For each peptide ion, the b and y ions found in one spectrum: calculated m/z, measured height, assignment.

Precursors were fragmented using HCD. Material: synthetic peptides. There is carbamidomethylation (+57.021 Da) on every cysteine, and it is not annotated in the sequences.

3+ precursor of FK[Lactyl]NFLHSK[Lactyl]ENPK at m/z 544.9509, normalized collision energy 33
147.1128 396 y1
244.1292 56 y4 2+
244.1656 726 y2
348.1918 251 b2
358.2085 154 y3
430.2267 61 b6 2+
456.2327 421 y7 2+
462.2347 348 b3
487.2511 120 y4
512.7747 309 y8 2+
586.3090 249 y9 2+
609.3031 169 b4
643.3304 813 y10 2+
687.3672 191 y5
743.3884 607 y11 2+
774.3992 999 y6
911.4581 714 y7
1024.5422 237 y8

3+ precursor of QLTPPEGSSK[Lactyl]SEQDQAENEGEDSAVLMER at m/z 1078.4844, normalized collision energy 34
175.1190 487 y1
242.1499 370 b2
304.1616 267 y2
343.1976 341 b3
435.2020 450 y3
548.2861 654 y4
647.3545 291 y5
718.3916 162 y6
805.4236 559 y7
920.4506 438 y8
1049.4932 159 y9
1097.5474 73 b10
1106.5146 999 y10
1184.5793 69 b11
1235.5573 288 y11
1343.5835 59 b25 2+
1349.6002 404 y12
1478.6428 236 y13
1549.6799 132 y14

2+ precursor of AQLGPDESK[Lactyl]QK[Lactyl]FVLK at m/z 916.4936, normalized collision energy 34
147.1128 302 y1
200.1030 999 b2
260.1969 278 y2
313.1870 115 b3
359.2653 169 y3
370.2085 44 b4
506.3337 192 y4
582.2882 40 b6
706.4498 170 y5
731.8930 277 y11 2+
760.4037 75 y12 2+
816.9458 34 y13 2+
834.5084 153 y6
998.4789 35 b9
1034.6245 124 y7
1121.6565 273 y8
1126.5375 36 b10
1250.6991 120 y9
1365.7261 65 y10
1462.7788 236 y11
1519.8003 287 y12
1632.8843 108 y13

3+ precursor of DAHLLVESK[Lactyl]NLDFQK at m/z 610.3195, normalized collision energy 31
138.0893 3 y2 2+
147.1128 415 y1
187.0713 22 b2
219.1108 3 b4 2+
275.1714 190 y2
275.6528 5 b5 2+
324.1302 562 b3
325.1870 1 b6 2+
382.7005 5 y6 2+
389.7083 15 b7 2+
422.2398 382 y3
433.2243 14 b8 2+
437.2143 849 b4
482.7585 45 y7 2+
533.2824 25 b9 2+
537.2667 581 y4
550.2984 999 b5
590.3038 26 b10 2+
590.7958 12 y9 2+
646.8459 27 b11 2+
649.3668 670 b6
650.3508 642 y5
764.3937 770 y6
777.8936 3 b13 2+
778.4094 449 b7
841.9229 2 b14 2+
865.4414 196 b8
964.5098 90 y7
1051.5419 119 y8
1065.5575 23 b9
1179.6005 35 b10
1180.5845 77 y9
1292.6844 6 b11
1407.7114 3 b12
1554.7799 7 b13

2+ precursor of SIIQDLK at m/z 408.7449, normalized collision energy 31
147.1128 147 y1
201.1234 286 b2
260.1969 214 y2
308.6869 28 y5 2+
314.2074 13 b3
365.2289 35 y6 2+
375.2238 167 y3
442.2660 33 b4
503.2824 130 y4
616.3665 999 y5
670.3770 5 b6
729.4505 11 y6

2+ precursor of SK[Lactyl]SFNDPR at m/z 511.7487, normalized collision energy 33
175.1190 109 y1
272.1717 999 y2
288.1554 156 b2
375.1874 77 b3
376.1665 2 b6 2+
387.1987 2 y3
468.2327 2 y7 2+
501.2416 14 y4
522.2559 7 b4
636.2988 2 b5
648.3100 47 y5
735.3420 324 y6
751.3257 12 b6
935.4581 3 y7

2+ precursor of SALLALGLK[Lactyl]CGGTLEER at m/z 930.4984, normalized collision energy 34
159.0764 198 b2
175.1190 364 y1
272.1605 999 b3
304.1616 408 y2
385.2445 343 b4
433.2041 161 y3
456.2816 580 b5
546.2882 134 y4
569.3657 36 b6
626.3872 139 b7
647.3359 86 y5
704.3574 112 y6
739.4713 31 b8
761.3788 505 y7
1291.6311 475 y11

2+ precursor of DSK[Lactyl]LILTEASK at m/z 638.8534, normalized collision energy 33
147.1128 137 y1
203.0663 38 b2
234.1448 134 y2
305.1819 224 y3
403.1823 894 b3
434.2245 140 y4
516.2664 218 b4
535.2722 408 y5
537.8239 44 y9 2+
629.3505 22 b5
648.3563 717 y6
761.4404 999 y7
874.5244 815 y8
1074.6405 99 y9

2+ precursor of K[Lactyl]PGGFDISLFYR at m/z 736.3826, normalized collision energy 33
175.1190 463 y1
298.1761 162 b2
338.1823 78 y2
355.1976 179 b3
412.2191 33 b4
485.2507 88 y3
559.2875 34 b5
598.3348 75 y4
636.3246 438 y11 2+
674.3144 51 b6
685.3668 370 y5
798.4509 382 y6
913.4778 309 y7
1060.5463 145 y8
1117.5676 296 y9
1174.5891 999 y10
1271.6418 725 y11

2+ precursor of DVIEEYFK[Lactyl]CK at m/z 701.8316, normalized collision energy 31
147.1128 255 y1
215.1026 999 b2
307.1435 6 y2
328.1867 298 b3
457.2293 155 b4
507.2596 5 y3
586.2719 65 b5
654.3279 7 y4
749.3352 11 b6
817.3913 58 y5
896.4036 1 b7
1096.5198 2 b8

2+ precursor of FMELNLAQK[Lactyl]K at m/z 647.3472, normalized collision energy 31
147.1128 707 y1
279.1162 919 b2
347.2289 521 y2
408.1588 500 b3
443.7715 28 y7 2+
475.2875 693 y3
521.2429 119 b4
546.3246 878 y4
574.2944 259 b9 2+
659.4086 380 y5
748.3698 39 b6
773.4516 999 y6
886.5356 904 y7
1015.5782 915 y8
1146.6188 282 y9